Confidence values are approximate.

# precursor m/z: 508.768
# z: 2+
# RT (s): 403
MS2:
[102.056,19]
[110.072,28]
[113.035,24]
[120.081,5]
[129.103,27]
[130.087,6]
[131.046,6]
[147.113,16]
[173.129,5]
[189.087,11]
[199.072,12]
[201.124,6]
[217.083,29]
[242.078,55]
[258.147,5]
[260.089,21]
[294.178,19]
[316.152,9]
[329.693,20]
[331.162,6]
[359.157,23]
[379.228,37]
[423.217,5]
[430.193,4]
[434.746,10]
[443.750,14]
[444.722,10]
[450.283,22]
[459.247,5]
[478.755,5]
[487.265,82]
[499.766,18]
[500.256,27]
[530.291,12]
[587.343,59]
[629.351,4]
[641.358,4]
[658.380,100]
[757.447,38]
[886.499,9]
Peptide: (carb)-SEVAHRFK
Estimated confidence: very strong, 99%
Modifications: carbamylation on the N-terminus
Intensity explained: 70%
From protein: Albumin (ALB, P02768)
Residues: 29-36
Neutral mass: 1015.521 Da
Order taken from the database: R6-F7
Fragment assignments: 147.113 [y1], 450.283 [y3], 587.343 [y4], 658.380 [y5], 329.693 [y5++], 757.447 [y6], 379.228 [y6++], 886.499 [y7], 443.750 [y7++], 131.046 [b1], 260.089 [b2], 359.157 [b3], 430.193 [b4], 129.103 [y1-H2O], 130.087 [y1-NH3], 641.358 [y5-NH3], 434.746 [y7-H2O++], 242.078 [b2-H2O], 331.162 [a3], 499.766 [parent-H2O++], 500.256 [parent-NH3++], 102.056 [imm E], 110.072 [imm H], 120.081 [imm F]

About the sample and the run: This one is from Homo sapiens. Digestion was done with trypsin. The technique used to fragment the peptides was HCD.